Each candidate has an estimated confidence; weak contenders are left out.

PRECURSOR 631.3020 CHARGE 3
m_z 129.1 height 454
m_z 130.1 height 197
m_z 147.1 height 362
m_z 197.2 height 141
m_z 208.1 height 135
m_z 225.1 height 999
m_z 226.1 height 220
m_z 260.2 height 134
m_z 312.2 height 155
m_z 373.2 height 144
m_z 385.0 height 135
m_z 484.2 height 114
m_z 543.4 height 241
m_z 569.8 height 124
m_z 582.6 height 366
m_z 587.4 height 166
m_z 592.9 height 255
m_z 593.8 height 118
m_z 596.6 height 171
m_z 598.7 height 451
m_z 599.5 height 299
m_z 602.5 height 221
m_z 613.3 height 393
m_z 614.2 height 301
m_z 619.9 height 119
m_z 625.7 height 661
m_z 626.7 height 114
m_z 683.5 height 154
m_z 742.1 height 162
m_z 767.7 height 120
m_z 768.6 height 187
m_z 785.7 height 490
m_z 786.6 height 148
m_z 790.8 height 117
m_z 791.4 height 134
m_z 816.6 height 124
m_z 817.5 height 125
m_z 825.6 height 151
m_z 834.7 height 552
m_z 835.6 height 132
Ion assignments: 147.1: y1 +K, 260.2: y2 +I, 543.4: y5 +PSV, 768.6: y7 +PK, 385.0: y7++, 683.5: y12++, 791.4: y14++ +SQ, 834.7: y15++ +S, 225.1: b2 +SH, 312.2: b3 +S, 129.1: y1-H2O, 587.4: y10-H2O++, 742.1: y14-H3PO4++, 785.7: y15-H3PO4++, 197.2: a2, 602.5: y16+++ or b11-H2O++, 767.7: b14++ or b15-H3PO4++, 598.7: precursor-H3PO4+++, 625.7: precursor-H2O+++
Top hit: SHSSQSSQQS(ph)PKPSVIK
Reliability: highly likely
Other possibilities: SHSSQSS(ph)QQSPKPSVIK - less likely
Same sequence; the site is what is uncertain.
Modifications: phosphorylation on S10
Molecular formula: C75H127N24O31P
Calculated mass: 1890.8837 Da
Mass error: +0.3 ppm
Matched intensity: 60%
Bonds covered: 7 of 16
Protein match: Protein piccolo (PCLO, Q9Y6V0)
Organism: Homo sapiens

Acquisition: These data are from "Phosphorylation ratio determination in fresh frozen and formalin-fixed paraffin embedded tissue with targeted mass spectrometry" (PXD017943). Origin (species): Homo sapiens. The study tests whether targeted parallel reaction monitoring (PRM) can determine phosphorylation ratios of selected phosphosites (AHNAK, CAMK2D, EIF4B, EGFR) in formalin-fixed paraffin-embedded (FFPE) tissue as well as in fresh frozen (FF) tissue. Normal brain and glioblastoma tissues were processed in parallel as FF and FFPE, with stable isotope labelled peptide spikes and repeated processing and injections to assess reproducibility. For these measurements the instrument was Orbitrap Fusion Lumos. Expect fragment mass errors of up to 0.5 m/z.